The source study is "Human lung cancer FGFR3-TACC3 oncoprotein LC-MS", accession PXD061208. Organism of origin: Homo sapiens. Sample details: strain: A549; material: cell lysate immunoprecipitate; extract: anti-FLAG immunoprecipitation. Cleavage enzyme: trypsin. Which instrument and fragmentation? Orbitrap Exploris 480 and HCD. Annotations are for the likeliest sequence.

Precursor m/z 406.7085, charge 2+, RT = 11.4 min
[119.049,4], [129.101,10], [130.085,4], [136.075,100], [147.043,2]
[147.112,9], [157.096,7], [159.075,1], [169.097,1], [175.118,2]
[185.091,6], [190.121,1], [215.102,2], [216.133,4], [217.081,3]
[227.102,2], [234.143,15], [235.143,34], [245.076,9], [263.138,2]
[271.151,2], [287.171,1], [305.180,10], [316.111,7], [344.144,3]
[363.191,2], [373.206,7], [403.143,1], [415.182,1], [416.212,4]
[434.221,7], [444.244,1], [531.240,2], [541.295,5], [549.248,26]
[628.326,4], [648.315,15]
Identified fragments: 147.112 y1 | 373.206 y3 | 444.244 y4 | 541.295 y5 | 271.151 y5^2 | 628.326 y6 | 363.191 y7^2 | 185.091 b2 | 129.101 y1-18 | 130.085 y1-17 | 157.096 a2
Top hit: SPSPAPEK [0.90]
Modified residues: none
Formula: C35H57N9O13
Calculated mass: 811.4076 Da
Share of listed intensity explained: 18%
Protein's organism: Homo sapiens
Measured neutral mass: 811.402 Da
Residues whose order the peaks leave open: P6-E7